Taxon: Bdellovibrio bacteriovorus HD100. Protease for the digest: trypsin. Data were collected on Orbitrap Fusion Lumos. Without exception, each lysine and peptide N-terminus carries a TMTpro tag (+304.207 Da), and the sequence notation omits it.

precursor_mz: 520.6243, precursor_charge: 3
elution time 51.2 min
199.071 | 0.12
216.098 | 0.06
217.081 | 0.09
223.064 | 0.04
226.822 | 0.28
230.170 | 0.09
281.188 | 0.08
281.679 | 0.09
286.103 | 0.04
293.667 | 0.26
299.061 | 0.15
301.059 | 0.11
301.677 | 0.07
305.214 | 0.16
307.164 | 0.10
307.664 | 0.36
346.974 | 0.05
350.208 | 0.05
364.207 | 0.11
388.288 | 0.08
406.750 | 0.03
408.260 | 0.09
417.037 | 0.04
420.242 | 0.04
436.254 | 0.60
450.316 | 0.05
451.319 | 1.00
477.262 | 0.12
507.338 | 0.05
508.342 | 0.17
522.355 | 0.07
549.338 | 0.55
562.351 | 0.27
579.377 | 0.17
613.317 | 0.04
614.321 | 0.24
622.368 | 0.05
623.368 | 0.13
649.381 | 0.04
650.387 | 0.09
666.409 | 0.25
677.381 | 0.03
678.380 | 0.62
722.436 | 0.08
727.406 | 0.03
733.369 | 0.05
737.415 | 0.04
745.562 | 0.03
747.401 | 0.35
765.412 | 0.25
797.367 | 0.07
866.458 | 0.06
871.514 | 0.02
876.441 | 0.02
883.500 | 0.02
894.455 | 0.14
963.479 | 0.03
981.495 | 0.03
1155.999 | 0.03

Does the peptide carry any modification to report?
No.

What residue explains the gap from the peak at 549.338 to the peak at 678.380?
A difference of 129.042 is observed; it matches glutamate (E), residue mass 129.043.

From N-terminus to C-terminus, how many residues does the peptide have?
Its length is 8 residues.

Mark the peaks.
451.319 y1
678.380 b3
436.254 b1
549.338 b2
747.401 b4-H2O
562.351 y2-NH3
765.412 b4
666.409 y3
579.377 y2
305.214 intact tag
894.455 b5
199.071 int(ES-H2O)
217.081 int(ES)
408.260 a1
650.387 a3
281.679 y2-NH3(2+)
866.458 a5
216.098 int(SQ)
737.415 a4
649.381 y3-NH3
963.479 b6-H2O
981.495 b6
876.441 b5-H2O

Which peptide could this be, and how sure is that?
MLESESQK [99%]

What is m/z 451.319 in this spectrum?
The signal at m/z 451.319 is annotated y1: the last residue (K), charge 1+.

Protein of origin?
Chaperone protein ClpB (clpB, Q6MIV0), residues 553 to 560.

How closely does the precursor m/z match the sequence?
The error is -0.7 ppm, given a calculated m/z of 520.6247.